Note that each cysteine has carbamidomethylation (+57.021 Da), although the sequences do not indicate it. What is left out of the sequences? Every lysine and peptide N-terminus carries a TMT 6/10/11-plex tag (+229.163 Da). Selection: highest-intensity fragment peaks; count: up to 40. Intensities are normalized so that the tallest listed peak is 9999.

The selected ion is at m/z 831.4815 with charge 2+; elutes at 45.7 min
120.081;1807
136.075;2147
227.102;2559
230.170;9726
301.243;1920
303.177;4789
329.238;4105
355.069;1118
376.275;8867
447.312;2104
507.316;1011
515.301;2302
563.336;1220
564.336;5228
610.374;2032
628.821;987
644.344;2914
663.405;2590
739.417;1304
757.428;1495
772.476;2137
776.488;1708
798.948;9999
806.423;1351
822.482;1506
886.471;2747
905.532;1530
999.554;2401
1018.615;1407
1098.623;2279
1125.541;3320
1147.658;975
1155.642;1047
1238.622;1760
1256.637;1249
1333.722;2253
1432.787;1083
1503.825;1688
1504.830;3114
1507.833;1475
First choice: VGEEIEIVGMK
Estimated probability: 0.99
PTMs: only the fixed ones; Monoisotopic mass: 1660.9475 Da; Mass error: +0.5 ppm; Neutral mass: 1660.948 Da; Residues the ladder does not order: G2-E3
Fragment matches: y_1 (376.28); y_2 (507.32); y_3 (564.34); y_4 (663.41); y_5 (776.49); y_6 (905.53); y_7 (1018.62); y_8 (1147.66); y_10 (1333.72); b_1 (329.24); b_3 (515.30); b_4 (644.34); b_5 (757.43); b_6 (886.47); b_7 (999.55); b_8 (1098.62); b_9 (1155.64); b_5-H2O (739.42); a_1 (301.24); prec-H2O 2+ (822.48); intact tag (230.17)

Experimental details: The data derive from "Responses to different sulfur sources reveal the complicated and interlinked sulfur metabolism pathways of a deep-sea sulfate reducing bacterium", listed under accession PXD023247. Origin (species): Oceanidesulfovibrio marinus. Conditions of this sample: run type: fraction series; strain: CS1; material: cells. The proteins were cleaved with trypsin. Instrument used: Q Exactive Plus. Fragmentation used: HCD.